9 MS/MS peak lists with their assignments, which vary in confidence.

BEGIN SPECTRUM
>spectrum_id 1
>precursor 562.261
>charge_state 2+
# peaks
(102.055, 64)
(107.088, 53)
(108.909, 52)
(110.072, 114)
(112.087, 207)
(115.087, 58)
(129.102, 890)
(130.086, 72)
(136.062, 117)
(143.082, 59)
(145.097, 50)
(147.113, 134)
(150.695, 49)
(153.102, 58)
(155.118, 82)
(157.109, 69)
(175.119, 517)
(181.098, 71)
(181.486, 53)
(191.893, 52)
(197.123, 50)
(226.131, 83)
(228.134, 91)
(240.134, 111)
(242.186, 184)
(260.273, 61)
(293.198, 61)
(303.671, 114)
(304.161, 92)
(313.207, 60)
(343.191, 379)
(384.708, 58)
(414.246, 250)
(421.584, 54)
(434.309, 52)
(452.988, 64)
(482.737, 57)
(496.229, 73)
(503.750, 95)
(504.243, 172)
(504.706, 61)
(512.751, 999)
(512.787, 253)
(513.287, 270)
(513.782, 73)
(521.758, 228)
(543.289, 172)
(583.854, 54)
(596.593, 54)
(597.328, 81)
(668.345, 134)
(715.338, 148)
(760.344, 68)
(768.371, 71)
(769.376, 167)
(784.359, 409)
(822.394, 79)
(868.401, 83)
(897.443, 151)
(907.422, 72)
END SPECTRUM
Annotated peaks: no assignments
What it could be: unidentified

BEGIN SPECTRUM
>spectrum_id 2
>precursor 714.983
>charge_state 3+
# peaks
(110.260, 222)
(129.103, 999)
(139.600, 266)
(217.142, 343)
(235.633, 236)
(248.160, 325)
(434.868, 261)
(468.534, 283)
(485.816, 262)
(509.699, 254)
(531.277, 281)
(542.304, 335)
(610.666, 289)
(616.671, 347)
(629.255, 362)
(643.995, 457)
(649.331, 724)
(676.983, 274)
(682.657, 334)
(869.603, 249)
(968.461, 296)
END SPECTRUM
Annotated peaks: no assignments
What it could be: unidentified

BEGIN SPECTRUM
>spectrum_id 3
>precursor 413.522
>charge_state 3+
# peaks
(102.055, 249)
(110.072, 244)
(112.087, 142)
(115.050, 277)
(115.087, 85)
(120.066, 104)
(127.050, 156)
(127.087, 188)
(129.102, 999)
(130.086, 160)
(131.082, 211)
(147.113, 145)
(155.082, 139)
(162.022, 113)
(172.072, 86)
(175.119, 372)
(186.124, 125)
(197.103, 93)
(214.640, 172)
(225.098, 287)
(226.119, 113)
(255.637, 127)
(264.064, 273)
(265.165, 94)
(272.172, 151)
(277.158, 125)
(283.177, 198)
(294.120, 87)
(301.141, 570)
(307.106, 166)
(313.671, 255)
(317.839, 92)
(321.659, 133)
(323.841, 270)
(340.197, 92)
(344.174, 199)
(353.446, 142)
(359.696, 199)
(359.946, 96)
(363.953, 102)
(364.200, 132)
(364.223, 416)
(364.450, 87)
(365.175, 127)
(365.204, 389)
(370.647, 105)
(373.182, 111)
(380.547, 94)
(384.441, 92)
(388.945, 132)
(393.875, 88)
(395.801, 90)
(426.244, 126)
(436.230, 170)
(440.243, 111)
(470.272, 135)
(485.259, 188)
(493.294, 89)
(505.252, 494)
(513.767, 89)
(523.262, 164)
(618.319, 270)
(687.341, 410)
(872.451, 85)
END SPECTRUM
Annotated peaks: 102.055 (y1-H2O); 112.087 (Imm-R-NH3); 115.050 (b2); 120.066 (y1); 172.072 (b3); 283.177 (PGK internal); 301.141 (y6-NH3++); 340.197 (GPGK internal); 344.174 (y7-H3PO4++); 436.230 (b6-H2O); 485.259 (y10-H3PO4++); 513.767 (y11-H3PO4++); 523.262 (b7-H3PO4); 618.319 (y6); 687.341 (y7-H3PO4); 872.451 (y9-H3PO4)
What it could be:
  GGGPGKS(ph)PTRGST [90%]
Chemical formula: C46H80N17O21P

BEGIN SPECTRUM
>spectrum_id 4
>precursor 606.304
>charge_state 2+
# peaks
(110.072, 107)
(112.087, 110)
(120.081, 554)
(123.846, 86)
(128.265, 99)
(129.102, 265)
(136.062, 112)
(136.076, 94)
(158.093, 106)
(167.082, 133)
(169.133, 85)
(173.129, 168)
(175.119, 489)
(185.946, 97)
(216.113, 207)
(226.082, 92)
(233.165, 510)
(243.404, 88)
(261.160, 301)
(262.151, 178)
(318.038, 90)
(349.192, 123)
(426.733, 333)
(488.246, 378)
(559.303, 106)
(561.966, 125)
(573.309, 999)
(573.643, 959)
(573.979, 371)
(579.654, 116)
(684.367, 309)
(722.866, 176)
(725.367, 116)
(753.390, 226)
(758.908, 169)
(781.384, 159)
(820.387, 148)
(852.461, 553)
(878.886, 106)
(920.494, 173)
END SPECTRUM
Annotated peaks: no assignments
What it could be: no confident match

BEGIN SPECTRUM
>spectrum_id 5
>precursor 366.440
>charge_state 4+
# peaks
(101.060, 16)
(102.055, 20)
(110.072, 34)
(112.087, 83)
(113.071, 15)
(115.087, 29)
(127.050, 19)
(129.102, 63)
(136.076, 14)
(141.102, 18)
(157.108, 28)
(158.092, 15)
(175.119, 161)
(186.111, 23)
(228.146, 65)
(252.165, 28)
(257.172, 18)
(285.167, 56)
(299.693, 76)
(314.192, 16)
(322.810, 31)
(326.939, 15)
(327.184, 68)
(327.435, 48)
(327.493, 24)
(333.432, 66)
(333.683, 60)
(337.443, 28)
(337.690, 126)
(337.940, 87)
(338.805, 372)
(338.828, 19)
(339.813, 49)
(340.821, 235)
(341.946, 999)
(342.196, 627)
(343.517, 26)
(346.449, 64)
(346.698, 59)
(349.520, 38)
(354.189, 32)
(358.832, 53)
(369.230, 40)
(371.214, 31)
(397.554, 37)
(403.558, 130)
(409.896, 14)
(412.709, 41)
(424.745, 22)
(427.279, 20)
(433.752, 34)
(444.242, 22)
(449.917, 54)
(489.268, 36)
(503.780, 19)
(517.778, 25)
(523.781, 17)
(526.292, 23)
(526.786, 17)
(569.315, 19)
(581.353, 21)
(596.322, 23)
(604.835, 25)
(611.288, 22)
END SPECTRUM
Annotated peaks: 102.055 (Imm-E); 112.087 (Imm-R-NH3); 157.108 (y1-H2O); 158.092 (y1-NH3); 175.119 (y1); 228.146 (b2); 252.165 (y6+++); 257.172 (a3); 285.167 (b3); 299.693 (y5++); 314.192 (y2-NH3); 341.946 (precursor-H3PO4++++); 342.196 (precursor-H3PO4++++ 13C); 354.189 (b4-H3PO4); 369.230 (y6-NH3++); 412.709 (b8-H3PO4++); 427.279 (y3-NH3); 433.752 (y7-NH3++); 517.778 (b10-H3PO4++); 569.315 (y10-H3PO4++); 581.353 (y5-NH3); 604.835 (y11-H3PO4++); 611.288 (b6-H3PO4)
What it could be:
  RAGS(ph)QERGPLRR [99%]
Chemical formula: C55H100N25O20P

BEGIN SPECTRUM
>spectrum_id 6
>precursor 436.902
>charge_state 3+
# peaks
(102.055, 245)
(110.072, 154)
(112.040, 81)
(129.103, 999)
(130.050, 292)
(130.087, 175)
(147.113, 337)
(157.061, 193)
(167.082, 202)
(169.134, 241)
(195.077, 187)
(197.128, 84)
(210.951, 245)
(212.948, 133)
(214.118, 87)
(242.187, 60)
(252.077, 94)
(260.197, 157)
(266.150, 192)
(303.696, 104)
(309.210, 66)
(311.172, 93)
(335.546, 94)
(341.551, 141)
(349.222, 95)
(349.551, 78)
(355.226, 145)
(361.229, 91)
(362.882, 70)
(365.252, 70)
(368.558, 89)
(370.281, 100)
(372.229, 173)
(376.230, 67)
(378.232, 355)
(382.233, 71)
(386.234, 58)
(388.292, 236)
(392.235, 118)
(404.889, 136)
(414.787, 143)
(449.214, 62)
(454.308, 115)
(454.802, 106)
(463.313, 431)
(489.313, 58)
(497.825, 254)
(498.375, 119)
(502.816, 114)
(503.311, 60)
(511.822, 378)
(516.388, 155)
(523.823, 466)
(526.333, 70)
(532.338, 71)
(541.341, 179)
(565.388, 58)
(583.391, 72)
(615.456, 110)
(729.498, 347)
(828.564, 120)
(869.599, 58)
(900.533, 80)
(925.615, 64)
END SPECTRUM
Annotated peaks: 102.055 (a1); 129.103 (y1-H2O); 130.050 (b1); 130.087 (y1-NH3); 147.113 (y1); 242.187 (y2-H2O); 260.197 (y2); 309.210 (y8+++); 311.172 (PVN internal); 365.252 (y6++); 370.281 (y3-H2O); 388.292 (y3); 414.787 (y7++); 454.802 (y8-NH3++); 463.313 (y8++); 497.825 (y9-H3PO4++); 498.375 (y4-H2O); 516.388 (y4); 541.341 (y10-H3PO4++); 615.456 (y5); 729.498 (y6); 828.564 (y7); 925.615 (y8)
What it could be:
  (ac)-SSS(ph)PVNVKKLK [95%]
Chemical formula: C54H98N15O20P

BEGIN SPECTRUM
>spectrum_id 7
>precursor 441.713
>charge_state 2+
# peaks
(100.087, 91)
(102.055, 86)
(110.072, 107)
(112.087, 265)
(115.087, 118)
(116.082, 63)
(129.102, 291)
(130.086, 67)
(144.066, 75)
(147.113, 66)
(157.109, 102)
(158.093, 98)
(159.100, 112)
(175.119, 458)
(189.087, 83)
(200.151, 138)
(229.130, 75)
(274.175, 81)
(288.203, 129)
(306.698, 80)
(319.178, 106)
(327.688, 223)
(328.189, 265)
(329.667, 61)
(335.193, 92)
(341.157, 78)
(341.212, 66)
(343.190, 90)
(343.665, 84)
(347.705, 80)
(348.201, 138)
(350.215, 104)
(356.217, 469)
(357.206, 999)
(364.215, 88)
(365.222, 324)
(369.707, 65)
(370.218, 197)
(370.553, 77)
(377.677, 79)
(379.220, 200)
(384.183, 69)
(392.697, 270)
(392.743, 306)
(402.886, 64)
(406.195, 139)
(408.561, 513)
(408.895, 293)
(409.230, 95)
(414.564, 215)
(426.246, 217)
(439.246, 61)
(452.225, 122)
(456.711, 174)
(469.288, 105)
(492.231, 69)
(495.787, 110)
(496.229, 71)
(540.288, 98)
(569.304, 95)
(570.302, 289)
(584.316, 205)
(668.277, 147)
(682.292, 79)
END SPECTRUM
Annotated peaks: 102.055 (Imm-E); 112.087 (Imm-R-NH3); 157.109 (y1-H2O); 158.093 (y1-NH3); 175.119 (y1); 288.203 (y2); 357.206 (y6-H3PO4++); 377.677 (y5++); 406.195 (y6++)
What it could be:
  AGT(ph)REIR [99%]
Chemical formula: C32H60N13O14P

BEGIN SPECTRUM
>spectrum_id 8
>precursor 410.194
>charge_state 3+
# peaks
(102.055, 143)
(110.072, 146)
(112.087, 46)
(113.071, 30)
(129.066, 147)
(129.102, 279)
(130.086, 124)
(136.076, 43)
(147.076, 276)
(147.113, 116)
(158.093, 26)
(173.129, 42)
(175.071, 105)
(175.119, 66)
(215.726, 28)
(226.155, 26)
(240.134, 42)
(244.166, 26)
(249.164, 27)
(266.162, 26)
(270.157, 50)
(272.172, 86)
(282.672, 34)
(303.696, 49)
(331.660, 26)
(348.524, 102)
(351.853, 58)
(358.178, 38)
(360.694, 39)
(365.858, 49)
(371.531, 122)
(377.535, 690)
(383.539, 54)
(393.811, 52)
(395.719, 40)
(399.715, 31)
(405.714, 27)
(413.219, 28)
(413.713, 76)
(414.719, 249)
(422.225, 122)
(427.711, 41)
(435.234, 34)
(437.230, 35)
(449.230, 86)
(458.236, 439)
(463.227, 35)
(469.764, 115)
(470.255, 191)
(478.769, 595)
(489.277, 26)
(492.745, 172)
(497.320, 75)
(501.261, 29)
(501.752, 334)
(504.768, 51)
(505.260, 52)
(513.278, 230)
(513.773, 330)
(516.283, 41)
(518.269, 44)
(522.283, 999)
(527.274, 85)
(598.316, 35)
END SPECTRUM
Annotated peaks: 112.087 (Imm-R-NH3); 147.076 (a2); 158.093 (y1-NH3); 175.071 (b2); 175.119 (y1); 377.535 (precursor-H3PO4+++); 422.225 (y8-H3PO4++); 427.711 (y7++); 478.769 (y9-H3PO4++); 513.278 (y5-H3PO4); 522.283 (y10-H3PO4++)
What it could be:
  SSLSSRGT(ph)PTR [70%]
  SSLSSRGTPT(ph)R [20%]

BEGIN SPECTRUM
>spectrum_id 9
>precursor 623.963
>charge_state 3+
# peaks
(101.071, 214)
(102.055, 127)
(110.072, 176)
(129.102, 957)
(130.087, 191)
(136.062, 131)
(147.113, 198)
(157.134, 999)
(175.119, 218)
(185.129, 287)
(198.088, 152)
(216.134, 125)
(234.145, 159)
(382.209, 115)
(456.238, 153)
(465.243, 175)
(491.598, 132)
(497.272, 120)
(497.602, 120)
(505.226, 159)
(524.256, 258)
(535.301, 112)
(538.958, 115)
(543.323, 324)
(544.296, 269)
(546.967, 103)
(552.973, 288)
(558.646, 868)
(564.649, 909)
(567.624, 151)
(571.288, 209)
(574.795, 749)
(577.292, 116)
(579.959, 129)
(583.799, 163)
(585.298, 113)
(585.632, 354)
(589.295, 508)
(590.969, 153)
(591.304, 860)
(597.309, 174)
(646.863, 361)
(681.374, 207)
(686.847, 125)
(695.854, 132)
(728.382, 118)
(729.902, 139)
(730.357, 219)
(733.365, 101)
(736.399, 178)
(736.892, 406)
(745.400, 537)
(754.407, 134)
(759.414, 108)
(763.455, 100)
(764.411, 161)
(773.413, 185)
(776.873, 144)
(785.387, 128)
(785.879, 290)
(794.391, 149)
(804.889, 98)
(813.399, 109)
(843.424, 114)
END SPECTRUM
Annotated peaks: no assignments
What it could be: no confident match

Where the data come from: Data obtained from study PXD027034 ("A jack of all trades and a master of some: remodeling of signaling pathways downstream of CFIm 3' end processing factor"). Source species: Homo sapiens. The experiment used Q Exactive HF as its mass spectrometer.